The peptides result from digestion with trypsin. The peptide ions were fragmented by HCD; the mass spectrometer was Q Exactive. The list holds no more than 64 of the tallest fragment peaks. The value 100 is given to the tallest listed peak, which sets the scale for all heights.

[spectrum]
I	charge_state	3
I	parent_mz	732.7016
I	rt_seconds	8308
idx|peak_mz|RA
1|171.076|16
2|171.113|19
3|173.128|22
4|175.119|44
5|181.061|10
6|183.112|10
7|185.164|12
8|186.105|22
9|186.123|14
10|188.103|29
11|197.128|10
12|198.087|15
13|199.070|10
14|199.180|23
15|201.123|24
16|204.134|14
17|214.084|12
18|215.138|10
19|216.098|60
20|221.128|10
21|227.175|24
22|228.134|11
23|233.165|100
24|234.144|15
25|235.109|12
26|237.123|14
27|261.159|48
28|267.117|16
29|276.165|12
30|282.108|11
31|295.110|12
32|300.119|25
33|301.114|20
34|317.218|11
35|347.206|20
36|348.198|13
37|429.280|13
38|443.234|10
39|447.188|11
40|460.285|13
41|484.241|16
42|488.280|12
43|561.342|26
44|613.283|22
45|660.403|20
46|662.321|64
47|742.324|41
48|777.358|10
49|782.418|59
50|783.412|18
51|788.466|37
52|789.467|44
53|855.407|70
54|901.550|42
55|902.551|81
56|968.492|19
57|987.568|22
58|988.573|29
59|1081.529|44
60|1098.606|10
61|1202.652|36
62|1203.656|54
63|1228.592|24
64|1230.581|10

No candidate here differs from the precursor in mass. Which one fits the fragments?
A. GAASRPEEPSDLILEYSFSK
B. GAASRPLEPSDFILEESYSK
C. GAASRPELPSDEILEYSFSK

Which one? B, GAASRPLEPSDFILEESYSK.

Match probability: 99%
Peak assignments: 234.144 (y2 +SK), 484.241 (y4 +SY), 613.283 (y5 +E), 742.324 (y6 +E), 855.407 (y7 +L), 968.492 (y8 +I), 1230.581 (y10 +DF), 443.234 (b5), 782.418 (b8 +PLE), 1081.529 (b11 +PSD), 1228.592 (b12 +F), 783.412 (b15-H2O(2+)), 282.108 (int(PSD-H2O)), 300.119 (int(PSD)), 447.188 (int(PSDF))